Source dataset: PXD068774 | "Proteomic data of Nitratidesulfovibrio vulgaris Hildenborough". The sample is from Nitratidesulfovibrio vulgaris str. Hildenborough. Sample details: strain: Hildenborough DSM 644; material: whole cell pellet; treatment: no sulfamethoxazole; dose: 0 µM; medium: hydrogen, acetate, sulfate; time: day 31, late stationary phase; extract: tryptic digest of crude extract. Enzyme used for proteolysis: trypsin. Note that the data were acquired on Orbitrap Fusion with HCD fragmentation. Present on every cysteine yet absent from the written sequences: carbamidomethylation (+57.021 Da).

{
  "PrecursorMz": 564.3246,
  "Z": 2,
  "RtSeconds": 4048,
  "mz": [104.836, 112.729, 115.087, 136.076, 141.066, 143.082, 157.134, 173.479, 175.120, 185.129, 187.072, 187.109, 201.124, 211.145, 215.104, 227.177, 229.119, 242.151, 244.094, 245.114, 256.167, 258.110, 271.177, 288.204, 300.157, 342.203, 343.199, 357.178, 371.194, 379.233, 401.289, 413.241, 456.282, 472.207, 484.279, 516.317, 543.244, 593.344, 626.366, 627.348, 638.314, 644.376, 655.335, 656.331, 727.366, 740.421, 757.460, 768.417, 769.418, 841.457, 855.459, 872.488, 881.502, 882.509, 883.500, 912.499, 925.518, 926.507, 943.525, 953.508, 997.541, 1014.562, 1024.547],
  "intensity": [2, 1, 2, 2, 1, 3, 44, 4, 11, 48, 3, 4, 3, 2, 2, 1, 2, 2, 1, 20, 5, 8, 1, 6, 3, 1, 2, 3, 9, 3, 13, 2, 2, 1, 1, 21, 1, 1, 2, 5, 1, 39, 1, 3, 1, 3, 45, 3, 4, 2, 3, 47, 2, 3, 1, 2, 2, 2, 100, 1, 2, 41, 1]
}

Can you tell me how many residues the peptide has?
The peptide is 10 residues long.

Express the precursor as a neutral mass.
Take the m/z, subtract 1.00728, multiply what remains by 2, and you get 1126.635 Da.

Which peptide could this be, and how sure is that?
LAADLQDIIR (confidence 99%)

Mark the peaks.
- 115.087: internal AA-CO
- 143.082: internal AA
- 157.134: a(2)+
- 175.120: y(1)+
- 185.129: b(2)+
- 187.072: internal AD
- 201.124: internal DL-CO
- 227.177: internal II
- 229.119: internal DL
- 242.151: internal LQ
- 244.094: internal QD
- 256.167: b(3)+
- 258.110: internal AAD
- 271.177: y(2)-NH3+
- 288.204: y(2)+
- 300.157: internal ADL
- 342.203: internal DII
- 343.199: a(4)+
- 357.178: internal DLQ
- 371.194: b(4)+
- 379.233: y(6)++
- 401.289: y(3)+
- 456.282: a(5)+
- 472.207: internal DLQD
- 484.279: b(5)+
- 516.317: y(4)+
- 626.366: y(5)-H2O+
- 627.348: y(5)-NH3+
- 644.376: y(5)+
- 727.366: b(7)+
- 757.460: y(6)+
- 855.459: y(7)-NH3+
- 872.488: y(7)+
- 925.518: y(8)-H2O+
- 943.525: y(8)+
- 997.541: y(9)-NH3+
- 1014.562: y(9)+

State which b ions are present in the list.
b2, b3, b4, b5 and b7.

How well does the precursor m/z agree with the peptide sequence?
Calculated m/z 564.3246 implies an error of 0.0 ppm.